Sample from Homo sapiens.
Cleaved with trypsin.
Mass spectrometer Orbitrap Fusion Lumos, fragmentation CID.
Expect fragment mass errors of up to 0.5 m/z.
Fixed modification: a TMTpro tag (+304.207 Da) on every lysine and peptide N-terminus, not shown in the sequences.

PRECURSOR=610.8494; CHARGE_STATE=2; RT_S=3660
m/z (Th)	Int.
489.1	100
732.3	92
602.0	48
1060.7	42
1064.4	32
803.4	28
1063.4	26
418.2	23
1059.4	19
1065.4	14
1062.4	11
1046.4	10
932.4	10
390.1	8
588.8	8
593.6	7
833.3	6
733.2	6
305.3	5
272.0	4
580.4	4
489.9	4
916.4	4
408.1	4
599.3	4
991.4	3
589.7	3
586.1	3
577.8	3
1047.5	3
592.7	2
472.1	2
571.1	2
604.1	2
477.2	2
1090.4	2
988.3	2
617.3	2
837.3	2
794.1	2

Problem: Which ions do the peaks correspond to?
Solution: y4+ at 489.1, y5+ at 604.1, y6+ at 732.3, y7+ at 803.4, b1+ at 418.2, b3+ at 617.3, b5+ at 833.3, b6+ at 932.4, b7+ at 1046.4, y2-NH3+ at 272.0, y4-NH3+ at 472.1, y5-H2O+ at 586.1, b3-H2O+ at 599.3, a1+ at 390.1, precursor-H2O++ at 602.0, y6+ isotope at 733.2, b7+ isotope at 1047.5

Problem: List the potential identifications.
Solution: IAQDTVNR
Certainty: high